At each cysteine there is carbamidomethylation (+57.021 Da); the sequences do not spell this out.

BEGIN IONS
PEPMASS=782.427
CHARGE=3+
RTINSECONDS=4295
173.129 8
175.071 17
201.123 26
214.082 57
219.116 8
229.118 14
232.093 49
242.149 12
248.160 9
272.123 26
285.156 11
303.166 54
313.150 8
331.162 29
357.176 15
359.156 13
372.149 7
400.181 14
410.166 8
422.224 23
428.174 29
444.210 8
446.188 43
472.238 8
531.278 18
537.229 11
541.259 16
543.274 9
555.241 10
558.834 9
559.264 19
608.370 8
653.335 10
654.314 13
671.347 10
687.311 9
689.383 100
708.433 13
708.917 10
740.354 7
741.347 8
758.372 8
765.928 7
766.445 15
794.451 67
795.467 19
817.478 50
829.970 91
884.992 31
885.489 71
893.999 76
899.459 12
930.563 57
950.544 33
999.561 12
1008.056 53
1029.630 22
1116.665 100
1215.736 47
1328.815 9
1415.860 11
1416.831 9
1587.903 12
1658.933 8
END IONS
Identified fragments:
248.16 y_2 +TK
422.22 y_4 +SS
689.38 y_7 +PAV
817.48 y_8 +K
930.56 y_9 +I
1029.63 y_10 +V
1116.67 y_11 +S
558.83 y_11 2+
1215.74 y_12 +V
608.37 y_12 2+
1328.82 y_13 +L
1415.86 y_14 +S
708.43 y_14 2+
1587.90 y_16 +GD
794.45 y_16 2+
1658.93 y_17 +A
829.97 y_17 2+
894.00 y_18 2+ +Q
950.54 y_19 2+ +I
1008.06 y_20 2+ +D
175.07 b_2 +SS
232.09 b_3 +G
331.16 b_4 +V
446.19 b_5 +D
758.37 b_8 +IQA
884.99 y_18-H2O 2+
885.49 y_18-NH3 2+
214.08 b_3-H2O
313.15 b_4-H2O
428.17 b_5-H2O
541.26 b_6-H2O
740.35 b_8-H2O
741.35 b_8-NH3
303.17 a_4
173.13 int SL-CO
201.12 int SL
229.12 int DI
242.15 int IQ
272.12 int GVD
357.18 int DIQ
359.16 int SGVD
372.15 int QAGD
543.27 int PAVSST
Shortlist:
1. SSGVDIQAGDSLVSVIKPAVSSTK - 99%
Theoretical neutral mass: 2344.2486 Da
Explained intensity: 85%
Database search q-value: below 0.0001
Protein match: Trifunctional purine biosynthetic protein adenosine-3 (A0A7M7G3M4)
Residues: 444-467
Protein's organism: Nasonia vitripennis

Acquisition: Sample organism: Nasonia vitripennis. Digestion protease: trypsin. The instrument used was Q Exactive HF.